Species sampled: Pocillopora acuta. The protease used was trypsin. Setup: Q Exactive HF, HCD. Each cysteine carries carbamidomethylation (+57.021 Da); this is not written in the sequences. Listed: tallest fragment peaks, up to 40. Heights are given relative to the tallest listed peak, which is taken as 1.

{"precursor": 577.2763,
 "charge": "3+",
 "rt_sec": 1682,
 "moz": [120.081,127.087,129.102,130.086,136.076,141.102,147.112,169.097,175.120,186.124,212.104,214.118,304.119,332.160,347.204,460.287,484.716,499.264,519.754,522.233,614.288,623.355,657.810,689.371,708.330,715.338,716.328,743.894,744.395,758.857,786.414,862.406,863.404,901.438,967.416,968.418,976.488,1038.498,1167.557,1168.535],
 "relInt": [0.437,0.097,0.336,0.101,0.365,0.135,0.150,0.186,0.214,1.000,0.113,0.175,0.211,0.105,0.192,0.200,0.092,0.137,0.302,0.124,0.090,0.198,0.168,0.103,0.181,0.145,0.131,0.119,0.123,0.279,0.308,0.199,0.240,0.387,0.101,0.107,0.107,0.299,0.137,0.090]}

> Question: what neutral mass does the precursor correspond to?
Taking the proton mass 1.00728 off the m/z and then multiplying by 3 gives 1728.807 Da.

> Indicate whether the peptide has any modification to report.
No modifications to list.

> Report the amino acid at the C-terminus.
The residue is arginine (R).

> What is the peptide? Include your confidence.
1. NVTTFEHDYYIATR: 99%

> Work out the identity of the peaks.
imm(F) = 120.08; imm(Y) = 136.08; y1 = 175.12; a2 = 186.12; b2 = 214.12; y3 = 347.20; y4 = 460.29; y8(2+) = 519.75; y5 = 623.36; y10(2+) = 657.81; y11(2+) = 708.33; y12(2+) = 758.86; y6 = 786.41; y7 = 901.44; y8 = 1038.50
Likely also present: NGDRPESPNVM(ox)IIFTDGGTHK, 4+, precursor 576.03. Ions: y1 = 147.11; y5 = 499.26; y6 = 614.29; y7 = 715.34; y8 = 862.41; b9 = 967.42